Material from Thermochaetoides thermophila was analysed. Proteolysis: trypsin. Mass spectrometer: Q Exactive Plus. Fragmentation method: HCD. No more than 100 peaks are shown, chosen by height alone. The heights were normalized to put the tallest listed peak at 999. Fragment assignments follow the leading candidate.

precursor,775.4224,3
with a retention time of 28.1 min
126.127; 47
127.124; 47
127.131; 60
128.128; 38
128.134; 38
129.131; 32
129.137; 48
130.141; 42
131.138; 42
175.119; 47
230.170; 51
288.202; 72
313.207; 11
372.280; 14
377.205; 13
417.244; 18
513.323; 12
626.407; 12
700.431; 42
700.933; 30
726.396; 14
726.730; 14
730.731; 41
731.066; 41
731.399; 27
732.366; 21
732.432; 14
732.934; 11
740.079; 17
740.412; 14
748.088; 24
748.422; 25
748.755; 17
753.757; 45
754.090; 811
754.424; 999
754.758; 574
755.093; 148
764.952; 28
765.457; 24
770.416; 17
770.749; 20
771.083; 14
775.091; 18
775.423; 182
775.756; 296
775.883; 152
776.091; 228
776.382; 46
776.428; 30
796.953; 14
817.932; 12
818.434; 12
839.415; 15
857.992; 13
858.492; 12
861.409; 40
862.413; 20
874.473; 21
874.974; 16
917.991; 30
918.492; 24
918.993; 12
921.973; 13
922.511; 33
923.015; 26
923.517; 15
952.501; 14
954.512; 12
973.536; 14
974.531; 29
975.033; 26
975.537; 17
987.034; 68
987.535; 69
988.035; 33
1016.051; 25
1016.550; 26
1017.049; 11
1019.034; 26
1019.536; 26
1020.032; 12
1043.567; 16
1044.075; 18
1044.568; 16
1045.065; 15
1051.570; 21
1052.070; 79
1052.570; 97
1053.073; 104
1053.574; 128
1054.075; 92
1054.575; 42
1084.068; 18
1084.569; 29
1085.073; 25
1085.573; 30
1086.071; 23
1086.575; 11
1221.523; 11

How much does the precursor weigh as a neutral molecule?
2323.245 Da [(m/z − 1.00728) × 3].

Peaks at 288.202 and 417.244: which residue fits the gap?
With a residue mass of 129.043, glutamate (E) matches the gap of 129.042.

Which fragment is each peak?
tag reporter = 126.127 | tag reporter = 127.124 | tag reporter = 127.131 | tag reporter = 128.128 | tag reporter = 128.134 | tag reporter = 129.131 | tag reporter = 129.137 | tag reporter = 130.141 | tag reporter = 131.138 | y1 = 175.119 | tag ion = 230.170 | y2 = 288.202 | b1 = 377.205 | y3 = 417.244 | b3-CH4SO = 513.323 | b4-CH4SO = 626.407 | y5 = 732.366 | b9²⁺ = 732.432 | b9²⁺ iso1 = 732.934 | precursor-CH4SO³⁺ = 754.090 | precursor-CH4SO³⁺ iso1 = 754.424 | precursor-CH4SO³⁺ iso2 = 754.758 | precursor-CH4SO³⁺ iso3 = 755.093 | precursor³⁺ = 775.423 | precursor³⁺ iso1 = 775.756 | precursor³⁺ iso2 = 776.091 | precursor³⁺ iso3 = 776.428 | b10²⁺ = 796.953 | y11²⁺ = 817.932 | y11²⁺ iso1 = 818.434 | y6 = 861.409 | y6 iso1 = 862.413 | y12²⁺ = 874.473 | y12²⁺ iso1 = 874.974 | y13²⁺ = 917.991 | y13²⁺ iso1 = 918.492 | y13²⁺ iso2 = 918.993 | b12²⁺ = 954.512 | y14²⁺ = 974.531 | y14²⁺ iso1 = 975.033 | y14²⁺ iso2 = 975.537 | b13²⁺ = 1019.034 | b13²⁺ iso1 = 1019.536 | b13²⁺ iso2 = 1020.032

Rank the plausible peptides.
  (tmt)-M(ox)LSITLSK(tmt)DEWEELR, 99%

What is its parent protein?
GST N-terminal domain-containing protein (CTHT_0068990, G0SH75, Chaetomium thermophilum), residues 243 to 257.

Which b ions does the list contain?
b1, b9, b10, b12 and b13.

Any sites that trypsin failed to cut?
1, C-terminal to K8.

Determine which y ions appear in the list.
y1, y2, y3, y5, y6, y11, y12, y13 and y14.